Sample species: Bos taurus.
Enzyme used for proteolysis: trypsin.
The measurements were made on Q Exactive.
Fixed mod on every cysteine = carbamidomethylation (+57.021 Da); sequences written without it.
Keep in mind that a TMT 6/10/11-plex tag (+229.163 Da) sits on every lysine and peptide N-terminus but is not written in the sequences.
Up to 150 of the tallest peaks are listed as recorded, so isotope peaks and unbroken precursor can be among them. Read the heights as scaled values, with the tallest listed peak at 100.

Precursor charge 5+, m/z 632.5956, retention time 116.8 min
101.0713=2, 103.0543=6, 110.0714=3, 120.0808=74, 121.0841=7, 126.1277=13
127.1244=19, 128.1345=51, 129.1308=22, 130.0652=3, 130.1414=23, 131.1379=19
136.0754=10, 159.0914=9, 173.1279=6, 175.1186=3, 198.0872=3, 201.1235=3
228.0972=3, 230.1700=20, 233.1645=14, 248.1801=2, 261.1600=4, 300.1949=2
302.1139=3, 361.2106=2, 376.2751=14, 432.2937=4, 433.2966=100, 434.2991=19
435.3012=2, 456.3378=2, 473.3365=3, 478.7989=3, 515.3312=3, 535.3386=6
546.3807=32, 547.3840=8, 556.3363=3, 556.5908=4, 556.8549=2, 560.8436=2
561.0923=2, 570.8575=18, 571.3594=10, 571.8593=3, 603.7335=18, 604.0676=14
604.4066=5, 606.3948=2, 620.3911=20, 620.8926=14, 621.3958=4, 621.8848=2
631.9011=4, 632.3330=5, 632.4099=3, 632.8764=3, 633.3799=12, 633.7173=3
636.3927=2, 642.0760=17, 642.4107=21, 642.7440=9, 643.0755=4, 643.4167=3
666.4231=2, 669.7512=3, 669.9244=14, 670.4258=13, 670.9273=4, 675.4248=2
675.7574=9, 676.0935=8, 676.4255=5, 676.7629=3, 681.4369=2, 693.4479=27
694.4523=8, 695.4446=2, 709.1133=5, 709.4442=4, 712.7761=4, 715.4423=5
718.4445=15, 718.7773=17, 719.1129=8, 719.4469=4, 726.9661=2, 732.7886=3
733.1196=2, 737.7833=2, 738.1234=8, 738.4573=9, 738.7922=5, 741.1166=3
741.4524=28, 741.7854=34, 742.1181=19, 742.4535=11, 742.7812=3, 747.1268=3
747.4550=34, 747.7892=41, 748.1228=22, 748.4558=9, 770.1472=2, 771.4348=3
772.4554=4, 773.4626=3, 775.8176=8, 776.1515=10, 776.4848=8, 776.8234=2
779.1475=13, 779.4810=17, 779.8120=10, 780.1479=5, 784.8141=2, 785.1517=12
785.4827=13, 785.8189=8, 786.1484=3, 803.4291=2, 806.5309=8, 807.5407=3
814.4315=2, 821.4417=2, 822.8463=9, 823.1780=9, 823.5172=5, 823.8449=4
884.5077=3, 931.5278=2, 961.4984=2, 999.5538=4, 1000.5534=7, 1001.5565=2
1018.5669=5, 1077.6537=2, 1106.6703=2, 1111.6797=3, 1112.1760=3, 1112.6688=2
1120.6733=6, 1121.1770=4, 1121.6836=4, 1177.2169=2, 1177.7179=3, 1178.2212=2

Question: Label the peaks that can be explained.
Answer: y1 +K at 376.2751 | y2 +G at 433.2966 | y3 +L at 546.3807 | y4 +F at 693.4479 | y5 +I at 806.5309 | b3++ +VNR at 300.1949 | b6++ +PFL at 478.7989 | b7++ +I at 535.3386 | b8++ +A at 570.8575 | b9++ +V at 620.3911 | b10++ +V at 669.9244 | b12+++ +LK at 603.7335 | b13+++ +D at 642.0760 | b14+++ +T at 675.7574 | b15+++ +Q at 718.4445 | b16++ +S at 1120.6733 | b16+++ at 747.4550 | b17++ +I at 1177.2169 | b17+++ at 785.1517 | b18+++ +I at 822.8463 | b16-H2O++ at 1111.6797 | SI-CO internal at 173.1279 | SI internal at 201.1235 | FL-CO internal at 233.1645 | FL internal at 261.1600 | immonium Q at 101.0713 | immonium F at 120.0808 | cleaved tag at 230.1700 | reporter at 126.1277 | reporter at 127.1244 | reporter at 128.1345 | reporter at 129.1308 | reporter at 130.1414 | reporter at 131.1379 | immonium F iso1 at 121.0841 | y2 iso1 at 434.2991 | y2 iso2 at 435.3012 | y3 iso1 at 547.3840 | b8++ iso1 at 571.3594 | b8++ iso2 at 571.8593 | b12+++ iso1 at 604.0676 | b12+++ iso2 at 604.4066 | b9++ iso1 at 620.8926 | b9++ iso2 at 621.3958 | b13+++ iso1 at 642.4107 | b13+++ iso2 at 642.7440 | b13+++ iso3 at 643.0755 | b10++ iso1 at 670.4258 | b10++ iso2 at 670.9273 | b14+++ iso1 at 676.0935 | b14+++ iso2 at 676.4255 | b14+++ iso3 at 676.7629 | y4 iso1 at 694.4523 | b15+++ iso1 at 718.7773 | b15+++ iso2 at 719.1129 | b15+++ iso3 at 719.4469 | b16+++ iso1 at 747.7892 | b16+++ iso2 at 748.1228 | b16+++ iso3 at 748.4558 | b17+++ iso1 at 785.4827 | b17+++ iso2 at 785.8189 | b17+++ iso3 at 786.1484 | y5 iso1 at 807.5407 | b18+++ iso1 at 823.1780 | b18+++ iso2 at 823.5172 | b18+++ iso3 at 823.8449 | b16-H2O++ iso1 at 1112.1760 | b16-H2O++ iso2 at 1112.6688 | b16++ iso1 at 1121.1770 | b16++ iso2 at 1121.6836 | b17++ iso1 at 1177.7179 | b17++ iso2 at 1178.2212

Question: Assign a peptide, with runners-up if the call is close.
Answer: VNRPFLIAVVLKDTQSIIFLGK
Probability correct: 90%

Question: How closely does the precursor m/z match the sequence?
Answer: Referenced to the computed m/z of 632.5985, the error is -4.7 ppm.

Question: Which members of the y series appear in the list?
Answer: y1, y2, y3, y4 and y5.

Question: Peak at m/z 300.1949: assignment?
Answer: m/z 300.1949 is assigned as b3++, that is, the first 3 residues (VNR), charge 2+.